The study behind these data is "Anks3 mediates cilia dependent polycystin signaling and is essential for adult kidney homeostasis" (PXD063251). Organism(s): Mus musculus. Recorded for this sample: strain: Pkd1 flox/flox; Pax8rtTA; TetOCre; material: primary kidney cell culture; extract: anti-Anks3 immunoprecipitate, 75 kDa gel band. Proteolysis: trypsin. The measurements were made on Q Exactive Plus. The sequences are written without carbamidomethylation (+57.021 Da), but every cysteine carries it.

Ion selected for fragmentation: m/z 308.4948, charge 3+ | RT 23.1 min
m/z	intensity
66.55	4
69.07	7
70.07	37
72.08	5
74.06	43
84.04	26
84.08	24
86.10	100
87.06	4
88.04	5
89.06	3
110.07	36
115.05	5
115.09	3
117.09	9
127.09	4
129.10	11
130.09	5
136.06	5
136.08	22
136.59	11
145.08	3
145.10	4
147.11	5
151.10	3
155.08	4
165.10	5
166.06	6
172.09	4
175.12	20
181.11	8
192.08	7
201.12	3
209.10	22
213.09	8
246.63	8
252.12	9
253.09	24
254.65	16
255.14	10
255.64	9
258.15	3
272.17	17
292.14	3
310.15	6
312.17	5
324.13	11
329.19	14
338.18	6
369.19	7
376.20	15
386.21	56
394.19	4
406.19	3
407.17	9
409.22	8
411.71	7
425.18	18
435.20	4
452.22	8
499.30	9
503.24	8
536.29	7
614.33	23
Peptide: TAHDIGGPR (prob. 0.99)
PTMs: none
Monoisotopic mass: 922.4621 Da
Precursor mass error: +0.5 ppm
Labelled peaks: 70.07 immonium P | 74.06 a1 | 86.10 immonium L/I | 87.06 internal GG-CO | 88.04 immonium D | 110.07 immonium H | 115.05 internal GG | 136.59 y2²⁺ | 145.10 a2 | 155.08 b2-H2O | 165.10 y3²⁺ | 175.12 y1 | 181.11 internal AH-CO | 209.10 internal AH | 213.09 b4²⁺ | 253.09 internal HD | 255.14 y2-NH3 | 272.17 y2 | 292.14 b3-H2O | 310.15 b3 | 312.17 y3-NH3 | 324.13 internal AHD | 329.19 y3 | 369.19 y4-NH3 | 376.20 y7²⁺ | 386.21 y4 | 407.17 b4-H2O | 411.71 y8²⁺ | 425.18 b4 | 499.30 y5 | 614.33 y6